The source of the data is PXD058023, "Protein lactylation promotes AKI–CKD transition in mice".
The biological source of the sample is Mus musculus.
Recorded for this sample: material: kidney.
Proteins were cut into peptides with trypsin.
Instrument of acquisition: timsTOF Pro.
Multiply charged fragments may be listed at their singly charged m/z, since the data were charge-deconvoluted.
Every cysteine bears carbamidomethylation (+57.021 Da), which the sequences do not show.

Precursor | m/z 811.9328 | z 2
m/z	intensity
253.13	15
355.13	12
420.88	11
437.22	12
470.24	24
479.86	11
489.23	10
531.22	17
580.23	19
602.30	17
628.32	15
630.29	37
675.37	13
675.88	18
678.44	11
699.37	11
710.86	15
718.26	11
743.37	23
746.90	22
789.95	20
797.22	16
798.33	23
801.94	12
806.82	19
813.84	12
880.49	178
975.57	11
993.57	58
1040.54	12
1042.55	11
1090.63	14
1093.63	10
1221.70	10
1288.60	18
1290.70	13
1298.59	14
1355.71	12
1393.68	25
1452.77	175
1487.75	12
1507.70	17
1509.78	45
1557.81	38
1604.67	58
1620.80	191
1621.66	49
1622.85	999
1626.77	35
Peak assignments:
470.24	y4
880.49	y7 +PK[Lactyl]I
993.57	y8 +L
1221.70	y10 +EV
675.37	y11^2 +Q
1509.78	y12 +C
531.22	b4
630.29	b5 +V
743.37	b6 +L
1040.54	b8 +PK[Lactyl]
1290.70	b10 +IH
975.57	y8-H2O
602.30	a5
1622.85	precursor
Suggested sequence: ICQEVLPK[Lactyl]IHEGK, probability 85%
Chemical formula: C71H119N19O22S
Mass error: +0.8 ppm
Backbone bonds with an ion: 9 of 12
Measured neutral mass: 1621.851 Da